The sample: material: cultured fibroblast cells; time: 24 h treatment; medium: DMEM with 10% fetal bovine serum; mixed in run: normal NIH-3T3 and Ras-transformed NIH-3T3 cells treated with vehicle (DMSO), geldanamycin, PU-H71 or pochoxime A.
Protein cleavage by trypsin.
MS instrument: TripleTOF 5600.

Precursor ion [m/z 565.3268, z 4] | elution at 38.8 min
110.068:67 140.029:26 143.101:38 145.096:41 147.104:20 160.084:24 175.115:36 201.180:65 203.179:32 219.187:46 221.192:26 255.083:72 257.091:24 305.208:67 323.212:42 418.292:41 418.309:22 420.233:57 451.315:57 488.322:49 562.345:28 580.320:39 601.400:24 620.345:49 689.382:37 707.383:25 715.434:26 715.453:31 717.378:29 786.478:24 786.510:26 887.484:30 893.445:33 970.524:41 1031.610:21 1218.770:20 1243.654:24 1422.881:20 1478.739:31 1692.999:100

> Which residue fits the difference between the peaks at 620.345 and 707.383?
The residue mass of serine (S) is 87.032, which matches the gap of 87.038.

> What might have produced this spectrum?
[+304.2054]-ISDSEGFK[+304.2054]ANLSLLR
Certainty: 99%

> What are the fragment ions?
whole tag (305.208); b_3 (620.345); y_4 (488.322); b_1 (418.292); b_4-H2O (689.382); y_1 (175.115); b_6 (893.445); y_6 (715.453); b_4 (707.383); y_7 (786.478); y_5 (601.400); y_10 (1422.881); y_8 (1218.770)

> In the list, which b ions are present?
b1, b3, b4 and b6.